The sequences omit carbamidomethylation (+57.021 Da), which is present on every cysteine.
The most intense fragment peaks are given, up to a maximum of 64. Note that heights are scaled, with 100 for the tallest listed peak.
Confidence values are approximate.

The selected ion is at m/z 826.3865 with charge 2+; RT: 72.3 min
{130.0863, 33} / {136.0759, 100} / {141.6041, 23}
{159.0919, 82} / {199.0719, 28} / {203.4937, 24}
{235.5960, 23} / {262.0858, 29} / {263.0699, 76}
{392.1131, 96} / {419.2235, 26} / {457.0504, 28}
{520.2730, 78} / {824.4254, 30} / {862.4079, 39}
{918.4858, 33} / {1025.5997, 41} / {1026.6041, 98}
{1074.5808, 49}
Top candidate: M[Oxidation]DEWGVDVAITGSQK (prob. 90%)
Precursor mass error: +1.5 ppm
Explained intensity: 54%
Bond coverage: 6 of 14
Protein's organism: Cajanus cajan
Measured neutral mass: 1650.758 Da
Annotated peaks: 392.1131 is b3; 159.0919 is imm. W; 520.2730 is y5; 263.0699 is b2; 1074.5808 is y11; 130.0863 is y1-17; 918.4858 is y9; 199.0719 is b2-64; 419.2235 is y4

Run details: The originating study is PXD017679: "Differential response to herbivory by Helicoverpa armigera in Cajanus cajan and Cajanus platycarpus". The specimen is from Cajanus cajan. Leaf proteomes of pod borer susceptible Cajanus cajan and resistant wild relative Cajanus platycarpus are compared after Helicoverpa armigera herbivory. The design likely includes control and herbivore-fed leaves at time points such as 96 h. Recorded for this sample: material: leaf. The enzyme used for digestion was trypsin. Data were collected on Q Exactive HF.